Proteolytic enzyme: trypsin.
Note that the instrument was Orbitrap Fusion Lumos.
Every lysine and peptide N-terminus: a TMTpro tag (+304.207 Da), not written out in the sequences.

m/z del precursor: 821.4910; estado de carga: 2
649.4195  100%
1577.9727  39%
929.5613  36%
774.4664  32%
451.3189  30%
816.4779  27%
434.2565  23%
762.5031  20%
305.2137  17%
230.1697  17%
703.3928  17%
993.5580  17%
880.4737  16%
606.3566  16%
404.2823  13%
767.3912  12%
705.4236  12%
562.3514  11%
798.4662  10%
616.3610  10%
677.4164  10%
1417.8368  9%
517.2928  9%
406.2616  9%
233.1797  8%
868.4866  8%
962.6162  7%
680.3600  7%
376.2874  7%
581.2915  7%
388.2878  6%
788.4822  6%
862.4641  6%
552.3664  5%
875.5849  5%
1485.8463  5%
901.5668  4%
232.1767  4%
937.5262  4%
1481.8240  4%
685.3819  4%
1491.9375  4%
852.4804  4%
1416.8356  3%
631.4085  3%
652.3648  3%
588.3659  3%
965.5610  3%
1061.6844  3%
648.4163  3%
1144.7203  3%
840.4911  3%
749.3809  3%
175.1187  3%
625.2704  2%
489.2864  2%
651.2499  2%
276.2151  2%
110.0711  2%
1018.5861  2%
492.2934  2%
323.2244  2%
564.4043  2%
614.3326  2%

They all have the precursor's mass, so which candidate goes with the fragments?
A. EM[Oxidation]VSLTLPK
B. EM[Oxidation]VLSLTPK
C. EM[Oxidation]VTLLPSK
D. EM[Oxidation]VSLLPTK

Select D (EM[Oxidation]VSLLPTK). b and y ion matches: 10 for A, 10 for B, 6 for C and 13 for D.

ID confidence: 0.99
Explained peaks:
* 451.3189 = y1 +K
* 552.3664 = y2 +T
* 649.4195 = y3 +P
* 762.5031 = y4 +L
* 875.5849 = y5 +L
* 962.6162 = y6 +S
* 1061.6844 = y7 +V
* 434.2565 = b1 +E
* 581.2915 = b2 +M[Oxidation]
* 680.3600 = b3 +V
* 767.3912 = b4 +S
* 880.4737 = b5 +L
* 993.5580 = b6 +L
* 631.4085 = y3-H2O
* 1144.7203 = y8-CH4SO
* 517.2928 = b2-CH4SO
* 616.3610 = b3-CH4SO
* 703.3928 = b4-CH4SO
* 749.3809 = b4-H2O
* 816.4779 = b5-CH4SO
* 862.4641 = b5-H2O
* 929.5613 = b6-CH4SO
* 406.2616 = a1
* 652.3648 = a3
* 852.4804 = a5
* 965.5610 = a6
* 305.2137 = intact tag